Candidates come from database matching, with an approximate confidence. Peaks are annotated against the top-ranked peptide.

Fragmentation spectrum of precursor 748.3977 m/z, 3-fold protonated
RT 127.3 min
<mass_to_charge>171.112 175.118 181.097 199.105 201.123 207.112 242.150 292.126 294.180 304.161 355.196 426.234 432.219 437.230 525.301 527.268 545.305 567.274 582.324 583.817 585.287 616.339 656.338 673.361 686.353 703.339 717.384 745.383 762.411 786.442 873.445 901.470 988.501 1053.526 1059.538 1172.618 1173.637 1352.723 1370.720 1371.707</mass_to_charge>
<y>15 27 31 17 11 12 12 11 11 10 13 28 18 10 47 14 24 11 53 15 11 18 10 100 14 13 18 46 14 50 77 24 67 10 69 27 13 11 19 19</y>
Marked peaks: y1 (175.118), y2 (304.161), y3 (432.219), y4 (545.305), y5 (616.339), y6 (673.361), y7 (786.442), y8 (901.470), y9 (988.501), y10 (1059.538), y11 (1172.618), y13 (1370.720), b1 (171.112), b3 (355.196), b4 (426.234), b5 (525.301), b6 (582.324), b7 (745.383), b8 (873.445), y6-NH3 (656.338), y13-H2O (1352.723), b10-H2O (1053.526), int. PT-H2O (181.097), int. PT (199.105), int. LQ (242.150), int. YQ (292.126), int. PTLASD (585.287)
Interpretation: [Carbamidomethyl]-IPSAVGYQPTLASDLGALQER 90%
PTMs: carbamidomethylation on the N-terminus
Elemental formula: C98H159N27O33
Monoisotopic mass: 2242.1594 Da
Precursor error: +5.3 ppm
Bonds covered: 18 of 20
Order not fixed by the main ion series: P2-S3, P9-T10

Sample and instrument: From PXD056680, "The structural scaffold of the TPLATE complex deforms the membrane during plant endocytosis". The sample originates from Arabidopsis thaliana. Purified TPLATE complex crosslinked with DSSO in solution, reduced, alkylated, Trypsin/LysC digested; nanoLC on 50 cm μPAC C18 column, Orbitrap Fusion Lumos data-dependent acquisition with stepped HCD. For digestion, trypsin was used.